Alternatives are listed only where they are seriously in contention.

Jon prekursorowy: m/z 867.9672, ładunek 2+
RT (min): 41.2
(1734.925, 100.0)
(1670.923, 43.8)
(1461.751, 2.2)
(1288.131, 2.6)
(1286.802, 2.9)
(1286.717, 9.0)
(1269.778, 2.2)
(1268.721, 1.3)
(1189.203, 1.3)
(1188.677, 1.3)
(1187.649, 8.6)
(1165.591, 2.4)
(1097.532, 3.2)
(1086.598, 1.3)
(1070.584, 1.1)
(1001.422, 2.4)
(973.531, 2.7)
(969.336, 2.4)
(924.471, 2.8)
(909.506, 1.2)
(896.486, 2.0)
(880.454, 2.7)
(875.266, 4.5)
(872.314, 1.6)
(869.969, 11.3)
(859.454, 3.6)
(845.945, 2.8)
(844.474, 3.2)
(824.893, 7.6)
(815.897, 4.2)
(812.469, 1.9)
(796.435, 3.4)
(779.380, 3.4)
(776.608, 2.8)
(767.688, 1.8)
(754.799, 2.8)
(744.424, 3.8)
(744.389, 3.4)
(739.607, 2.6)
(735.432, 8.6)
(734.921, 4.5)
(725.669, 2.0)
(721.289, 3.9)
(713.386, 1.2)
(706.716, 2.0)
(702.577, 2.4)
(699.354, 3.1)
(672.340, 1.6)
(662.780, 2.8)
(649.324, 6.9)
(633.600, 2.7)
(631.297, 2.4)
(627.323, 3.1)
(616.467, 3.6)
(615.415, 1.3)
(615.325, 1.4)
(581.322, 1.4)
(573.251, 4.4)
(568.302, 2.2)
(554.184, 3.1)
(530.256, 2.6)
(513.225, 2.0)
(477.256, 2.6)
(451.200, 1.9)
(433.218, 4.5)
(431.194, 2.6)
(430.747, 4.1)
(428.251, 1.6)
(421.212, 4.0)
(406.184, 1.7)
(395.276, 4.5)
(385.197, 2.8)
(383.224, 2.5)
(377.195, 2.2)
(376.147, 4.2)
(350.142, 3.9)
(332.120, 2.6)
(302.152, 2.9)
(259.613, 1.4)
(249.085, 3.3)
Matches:
  TM(+15.99)TVVTLENDKLVQK, 0.90
Modified residues: oxidation on M2 | Precursor error: -2.0 ppm | Share of listed intensity explained: 43% | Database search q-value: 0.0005 | Protein match: Cellular retinoic acid-binding protein 1 (fabp4a, A0A8C9X1J0) | Precursor neutral mass: 1733.920 Da | Order not shown by the fragments: T1-M2, N9-D10, K11-K15
Identified fragments:
615.415	y5
844.474	y7
973.531	y8
1086.598	y9
1187.649	y10
1286.717	y11
249.085	b2
350.142	b3
649.324	b6
1268.721	y11-H2O
734.921	y13-H2O²⁺
332.120	b3-H2O
431.194	b4-H2O
530.256	b5-H2O
631.297	b6-H2O
744.389	b7-H2O
672.340	b12-H2O²⁺
859.454	prec-NH3²⁺
1734.925	prec

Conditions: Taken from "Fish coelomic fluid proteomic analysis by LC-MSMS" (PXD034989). Proteolytic enzyme: trypsin. The spectra were recorded on timsTOF Pro.